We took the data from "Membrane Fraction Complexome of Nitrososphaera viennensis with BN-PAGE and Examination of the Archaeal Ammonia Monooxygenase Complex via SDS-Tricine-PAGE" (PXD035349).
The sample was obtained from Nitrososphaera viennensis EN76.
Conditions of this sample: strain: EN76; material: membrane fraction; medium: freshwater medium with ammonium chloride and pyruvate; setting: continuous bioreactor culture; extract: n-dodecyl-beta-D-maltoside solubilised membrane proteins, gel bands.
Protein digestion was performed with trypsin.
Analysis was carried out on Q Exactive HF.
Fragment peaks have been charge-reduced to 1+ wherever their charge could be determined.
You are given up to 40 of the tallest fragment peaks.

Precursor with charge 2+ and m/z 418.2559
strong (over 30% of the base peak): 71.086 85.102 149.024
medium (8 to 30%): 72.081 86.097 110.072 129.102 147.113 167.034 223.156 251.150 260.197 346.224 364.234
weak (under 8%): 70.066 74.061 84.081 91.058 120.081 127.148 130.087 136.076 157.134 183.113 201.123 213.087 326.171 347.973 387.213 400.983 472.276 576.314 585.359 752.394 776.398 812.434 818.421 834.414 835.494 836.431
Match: HLLPDIK (confident, 98%)
PTMs: none
Theoretical neutral mass: 834.4963 Da
Explained intensity: 34%
Backbone bonds with an ion: 4 of 6
Species: Nitrososphaera viennensis
Order not shown by the fragments: H1-L2, P4-D5
Labelled peaks: 147.113 y1, 260.197 y2, 472.276 y4, 585.359 y5, 251.150 b2, 364.234 b3, 576.314 b5, 129.102 y1-H2O, 130.087 y1-NH3, 346.224 b3-H2O, 223.156 a2, 326.171 LPD internal, 70.066 immonium P, 84.081 immonium K-NH3, 86.097 immonium L/I, 110.072 immonium H